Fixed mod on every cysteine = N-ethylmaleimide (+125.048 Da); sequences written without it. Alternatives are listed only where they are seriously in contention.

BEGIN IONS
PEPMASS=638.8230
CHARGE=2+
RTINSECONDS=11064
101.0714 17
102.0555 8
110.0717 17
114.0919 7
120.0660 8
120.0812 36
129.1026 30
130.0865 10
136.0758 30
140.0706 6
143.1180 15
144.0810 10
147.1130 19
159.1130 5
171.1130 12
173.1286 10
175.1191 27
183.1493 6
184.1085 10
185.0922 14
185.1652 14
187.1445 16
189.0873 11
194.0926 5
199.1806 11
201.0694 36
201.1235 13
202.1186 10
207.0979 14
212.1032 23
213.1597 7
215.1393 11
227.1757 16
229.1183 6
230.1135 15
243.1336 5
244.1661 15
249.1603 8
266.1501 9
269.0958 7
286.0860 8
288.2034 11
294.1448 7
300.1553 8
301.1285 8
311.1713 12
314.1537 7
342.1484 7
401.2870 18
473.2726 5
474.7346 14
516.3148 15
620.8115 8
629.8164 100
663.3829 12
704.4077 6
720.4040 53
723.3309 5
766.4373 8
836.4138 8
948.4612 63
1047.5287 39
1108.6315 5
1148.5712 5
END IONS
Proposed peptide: QTVCGFDLLR (confident, 99%)
Elemental formula: C56H89N15O17S; Theoretical neutral mass: 1275.6282 Da; Intensity explained: 54%; Bonds covered: 9 of 9; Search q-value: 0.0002; Protein: Inositol hexakisphosphate and diphosphoinositol-pentakisphosphate kinase (l(1)G0196, Q9VR59); Location: 326-335; Observed mass: 1275.631 Da; Residues the ladder does not order: none
What each peak is:
629.82  prec-H2O++
948.46  y7
720.40  y6
1047.53  y8
120.08  Imm-F
175.12  y1
212.10  b2-H2O
401.29  y3
101.07  a1
227.18  internal LL
516.31  y4
230.11  b2
474.73  y7++
201.12  internal TV
663.38  y5
311.17  b3-H2O
199.18  internal LL-CO
288.20  y2
202.12  a2
173.13  internal TV-CO
286.09  internal CG
229.12  internal DL
1148.57  y9

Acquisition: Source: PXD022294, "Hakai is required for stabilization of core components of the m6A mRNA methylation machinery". Sample: Drosophila melanogaster. The sample: strain: S2R+; material: cells; genotype: control knockdown (lacZ dsRNA). Digest: trypsin. Which instrument and fragmentation? Q Exactive Plus and HCD.